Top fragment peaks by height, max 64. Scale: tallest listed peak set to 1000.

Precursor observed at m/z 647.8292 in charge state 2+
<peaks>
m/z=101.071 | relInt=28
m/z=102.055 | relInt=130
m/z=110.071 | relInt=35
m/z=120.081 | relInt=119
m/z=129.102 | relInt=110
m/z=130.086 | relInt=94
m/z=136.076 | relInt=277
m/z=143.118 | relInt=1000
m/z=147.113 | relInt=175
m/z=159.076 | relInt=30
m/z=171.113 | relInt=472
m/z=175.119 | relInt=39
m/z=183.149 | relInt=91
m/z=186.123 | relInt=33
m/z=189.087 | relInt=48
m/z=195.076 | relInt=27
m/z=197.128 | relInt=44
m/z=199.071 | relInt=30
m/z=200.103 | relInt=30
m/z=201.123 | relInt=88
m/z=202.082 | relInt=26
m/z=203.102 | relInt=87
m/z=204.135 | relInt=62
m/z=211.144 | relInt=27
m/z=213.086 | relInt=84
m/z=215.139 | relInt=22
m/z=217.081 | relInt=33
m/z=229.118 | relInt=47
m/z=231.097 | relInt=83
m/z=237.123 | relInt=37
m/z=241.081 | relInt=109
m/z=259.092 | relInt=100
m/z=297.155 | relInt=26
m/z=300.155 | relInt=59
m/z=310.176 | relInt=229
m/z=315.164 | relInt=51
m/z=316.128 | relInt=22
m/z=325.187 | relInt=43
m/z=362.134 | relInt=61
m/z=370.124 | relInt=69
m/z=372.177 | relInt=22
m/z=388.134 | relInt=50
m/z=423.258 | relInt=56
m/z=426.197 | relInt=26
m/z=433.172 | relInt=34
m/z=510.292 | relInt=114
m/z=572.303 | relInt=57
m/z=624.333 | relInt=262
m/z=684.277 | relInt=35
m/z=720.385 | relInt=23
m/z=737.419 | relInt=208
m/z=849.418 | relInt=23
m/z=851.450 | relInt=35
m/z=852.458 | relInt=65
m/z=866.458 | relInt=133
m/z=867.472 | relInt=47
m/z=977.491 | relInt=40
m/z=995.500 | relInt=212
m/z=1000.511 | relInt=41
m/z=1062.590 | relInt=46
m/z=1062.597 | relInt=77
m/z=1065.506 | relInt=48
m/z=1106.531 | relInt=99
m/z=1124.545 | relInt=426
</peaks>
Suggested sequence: AVEEEINSLYK 99%
Modifications: none | Monoisotopic mass: 1293.6452 Da | Precursor mass error: -1.1 ppm | Intensity explained: 75% | Backbone bonds with an ion: 9 of 10 | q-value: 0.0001 | Protein's organism: Danio rerio | Observed mass: 1293.644 Da | Order taken from the database: A1-V2
What each peak is:
ion	m/z
imm(E)	102.06
y1-H2O	129.10
y1-NH3	130.09
imm(Y)	136.08
a2	143.12
y1	147.11
b2	171.11
int. SL	201.12
int. NS	202.08
int. VE	229.12
int. EE-CO	231.10
int. EE-H2O	241.08
int. EE	259.09
int. INS-H2O	297.16
b3	300.16
y2	310.18
int. INS	315.16
int. EEE-H2O	370.12
int. EEI	372.18
int. EEE	388.13
y3	423.26
y4	510.29
y5	624.33
y6-NH3	720.39
y6	737.42
y7	866.46
y8-H2O	977.49
y8	995.50
y9-H2O	1106.53
y9	1124.55

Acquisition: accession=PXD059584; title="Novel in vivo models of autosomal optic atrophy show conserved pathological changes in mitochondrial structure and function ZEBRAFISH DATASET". Sample from Danio rerio. The proteins were cleaved with trypsin. Instrument: Q Exactive. These are deconvoluted peaks, so an ion of higher charge, the precursor included, can appear at its 1+ m/z.